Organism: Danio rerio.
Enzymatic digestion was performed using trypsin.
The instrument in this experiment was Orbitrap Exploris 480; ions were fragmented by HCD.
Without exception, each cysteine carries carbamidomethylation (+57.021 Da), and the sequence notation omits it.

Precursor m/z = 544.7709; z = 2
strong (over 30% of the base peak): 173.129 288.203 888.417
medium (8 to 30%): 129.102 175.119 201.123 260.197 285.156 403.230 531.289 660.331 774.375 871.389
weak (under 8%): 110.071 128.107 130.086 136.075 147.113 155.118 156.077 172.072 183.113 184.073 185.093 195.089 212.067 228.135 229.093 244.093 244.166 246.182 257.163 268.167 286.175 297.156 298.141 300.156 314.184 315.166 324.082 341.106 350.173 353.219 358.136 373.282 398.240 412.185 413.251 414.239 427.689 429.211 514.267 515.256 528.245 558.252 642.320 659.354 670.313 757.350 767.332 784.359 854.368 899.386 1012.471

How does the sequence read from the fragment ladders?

Precursor m/z 544.7709, charge 2+, neutral mass 1087.527 Da.

y ladder from the C-terminus, baseline water + proton = 19.018:
y1 175.119: +156.101 = R
y2 288.203: +113.084 = L/I
y3 403.230: +115.027 = D
y4 531.289: +128.059 = Q
y5 660.331: +129.042 = E
y6 774.375: +114.044 = N
y7 888.417: +114.042 = N
From the final y ion to the full peptide (MH+): 200.12 = a gap, perhaps L/I + S, or T + V

b series, read from the N-terminus, beginning at a proton (1.007):
b2 201.123: +200.116 = a gap, perhaps L/I + S, or T + V
b3 315.166: +114.043 = N
b4 429.211: +114.045 = N
b5 558.252: +129.041 = E

What the steps support is <200.116>NNEQDLR; they leave the rest open. Leu and Ile weigh the same, so both are written L.

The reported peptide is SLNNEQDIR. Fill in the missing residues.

200.116 = SL (calculated 200.116)
The peptide's calculated mass is 1087.526 Da.

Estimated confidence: high, 99%
Marked peaks: 173.129 [a(2)], 175.119 [y(1)], 183.113 [b(2)-H2O], 201.123 [b(2)], 228.135 [LN internal], 229.093 [NN internal], 244.093 [NE internal], 288.203 [y(2)], 297.156 [b(3)-H2O], 298.141 [b(3)-NH3], 315.166 [b(3)], 358.136 [NNE internal], 403.230 [y(3)], 412.185 [b(4)-NH3], 429.211 [b(4)], 514.267 [y(4)-NH3], 531.289 [y(4)], 558.252 [b(5)], 642.320 [y(5)-H2O], 660.331 [y(5)], 757.350 [y(6)-NH3], 774.375 [y(6)], 871.389 [y(7)-NH3], 888.417 [y(7)]